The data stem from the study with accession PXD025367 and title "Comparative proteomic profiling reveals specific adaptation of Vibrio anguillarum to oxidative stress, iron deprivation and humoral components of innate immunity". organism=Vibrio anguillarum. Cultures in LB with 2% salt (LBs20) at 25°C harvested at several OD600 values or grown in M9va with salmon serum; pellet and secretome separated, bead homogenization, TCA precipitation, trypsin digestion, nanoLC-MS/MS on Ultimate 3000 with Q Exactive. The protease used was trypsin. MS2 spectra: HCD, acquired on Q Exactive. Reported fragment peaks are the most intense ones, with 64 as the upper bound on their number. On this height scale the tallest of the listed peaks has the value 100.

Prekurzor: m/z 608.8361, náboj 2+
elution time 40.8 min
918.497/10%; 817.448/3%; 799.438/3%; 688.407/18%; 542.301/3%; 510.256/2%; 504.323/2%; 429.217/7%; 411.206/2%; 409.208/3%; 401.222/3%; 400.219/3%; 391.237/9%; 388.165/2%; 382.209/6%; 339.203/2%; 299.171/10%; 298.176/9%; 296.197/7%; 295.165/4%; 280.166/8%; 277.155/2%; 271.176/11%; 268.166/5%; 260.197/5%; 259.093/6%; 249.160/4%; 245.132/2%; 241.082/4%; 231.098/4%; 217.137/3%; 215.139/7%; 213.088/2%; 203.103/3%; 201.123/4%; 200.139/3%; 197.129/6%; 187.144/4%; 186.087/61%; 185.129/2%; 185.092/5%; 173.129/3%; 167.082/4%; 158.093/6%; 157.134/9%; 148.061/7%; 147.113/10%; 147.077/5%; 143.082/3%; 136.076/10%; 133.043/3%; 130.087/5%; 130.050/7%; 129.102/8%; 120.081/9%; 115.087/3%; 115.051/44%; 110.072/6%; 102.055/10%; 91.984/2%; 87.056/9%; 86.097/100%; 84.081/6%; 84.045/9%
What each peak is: y1 +K 147.113, y2 +L 260.197, y3 +M 391.237, y4 +I 504.323, y6 +PS 688.407, y7 +E 817.448, y8 +T 918.497, b1 +[Carbamyl]-A 115.051, b2 +A 186.087, b3 +I 299.171, b4 +T 400.219, y1-18 129.102, y1-17 130.087, y7-18 799.438, b4-18 382.209, a1 87.056, a2 158.093, a3 271.176, int. AI-28 157.134, int. PS-18 167.082, int. SI-28 173.129, int. PS 185.092, int. AI 185.129, int. IT-28 187.144, int. IT-18 197.129, int. SI 201.123, int. TE-28 203.103, int. TE-18 213.088, int. IT 215.139, int. IM-28 217.137, int. TE 231.098, int. IM 245.132, int. PSI-18 280.166, int. PSI 298.176, int. PSIM 429.217, int. PSIML 542.301, imm. E-18 84.045, imm. K-17 84.081, imm. L/I 86.097, imm. E 102.055
What it could be: {"[Carbamyl]-AAITEPSIMLK": 0.85}
Theoretical neutral mass: 1215.6533 Da | Matched intensity: 81% | Bonds covered: 9 of 10 | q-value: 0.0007 | Organism: Vibrio anguillarum | Order not shown by the fragments: P6-S7